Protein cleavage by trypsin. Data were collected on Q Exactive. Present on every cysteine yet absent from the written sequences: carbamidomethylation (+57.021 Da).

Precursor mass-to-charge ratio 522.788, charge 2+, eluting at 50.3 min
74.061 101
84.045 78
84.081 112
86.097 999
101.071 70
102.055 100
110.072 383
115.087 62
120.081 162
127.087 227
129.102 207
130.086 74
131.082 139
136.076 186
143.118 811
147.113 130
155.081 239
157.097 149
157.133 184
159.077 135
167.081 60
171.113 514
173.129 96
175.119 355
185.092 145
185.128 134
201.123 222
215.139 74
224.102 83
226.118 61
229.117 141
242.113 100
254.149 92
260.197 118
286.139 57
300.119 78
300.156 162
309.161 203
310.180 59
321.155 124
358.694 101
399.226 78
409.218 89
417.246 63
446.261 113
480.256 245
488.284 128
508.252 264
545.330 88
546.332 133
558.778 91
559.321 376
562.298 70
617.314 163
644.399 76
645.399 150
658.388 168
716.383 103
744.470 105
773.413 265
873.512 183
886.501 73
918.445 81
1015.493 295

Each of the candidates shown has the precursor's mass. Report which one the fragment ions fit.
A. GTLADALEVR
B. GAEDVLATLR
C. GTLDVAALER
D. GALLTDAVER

C

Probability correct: 99%
Labelled peaks:
  175.119 y1
  417.246 y3
  488.284 y4
  559.321 y5
  658.388 y6
  773.413 y7
  886.501 y8
  159.077 b2
  254.149 b3-18
  131.082 a2
  286.139 int. DVA
  74.061 imm T
  84.045 imm E-18
  86.097 imm L/I
  102.055 imm E
Likely interfering peptide: AVEVVVGELK (2+), giving y1 147.113, b2 171.113, y2 260.197, b3 300.156, b4 399.226, y4 446.261, y5 545.330, y6 644.399